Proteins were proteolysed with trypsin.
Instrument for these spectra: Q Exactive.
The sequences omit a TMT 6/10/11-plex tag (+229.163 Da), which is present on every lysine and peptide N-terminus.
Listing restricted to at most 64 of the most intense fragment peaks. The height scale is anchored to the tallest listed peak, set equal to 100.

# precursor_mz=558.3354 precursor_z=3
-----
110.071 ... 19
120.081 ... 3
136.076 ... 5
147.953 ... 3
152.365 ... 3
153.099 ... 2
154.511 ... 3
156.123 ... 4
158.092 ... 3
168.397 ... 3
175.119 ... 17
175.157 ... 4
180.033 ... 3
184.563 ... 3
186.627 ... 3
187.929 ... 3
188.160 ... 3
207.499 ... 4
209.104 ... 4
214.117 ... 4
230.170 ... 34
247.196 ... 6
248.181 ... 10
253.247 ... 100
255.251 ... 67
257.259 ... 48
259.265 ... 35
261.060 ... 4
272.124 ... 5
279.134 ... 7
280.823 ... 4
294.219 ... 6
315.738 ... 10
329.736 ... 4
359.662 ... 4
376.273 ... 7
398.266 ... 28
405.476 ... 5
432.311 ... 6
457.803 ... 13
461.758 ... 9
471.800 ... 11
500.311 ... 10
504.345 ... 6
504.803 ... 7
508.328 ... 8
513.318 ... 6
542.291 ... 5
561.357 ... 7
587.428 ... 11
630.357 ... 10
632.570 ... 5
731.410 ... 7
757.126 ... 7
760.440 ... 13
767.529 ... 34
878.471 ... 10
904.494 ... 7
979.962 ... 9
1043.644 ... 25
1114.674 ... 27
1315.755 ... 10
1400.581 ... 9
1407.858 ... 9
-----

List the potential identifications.
KAHFTAPSSLR [99%]

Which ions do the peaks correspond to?
ion	m/z
a3	767.529
cleaved tag	230.170
b3^2	398.266
b6	1114.674
b5	1043.644
H immonium	110.071
y1	175.119
b4^2	471.800
b1	587.428
y8	878.471
y6	630.357
y7	731.410
b1^2	294.219
b5-H2O^2	513.318
y5-NH3	542.291
int. PSS	272.124
b2^2	329.736
F immonium	120.081
y1-NH3	158.092

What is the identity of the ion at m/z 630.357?
m/z 630.357: y6, the last 6 residues (APSSLR), charge 1+.

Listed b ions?
b1, b2, b3, b4, b5 and b6.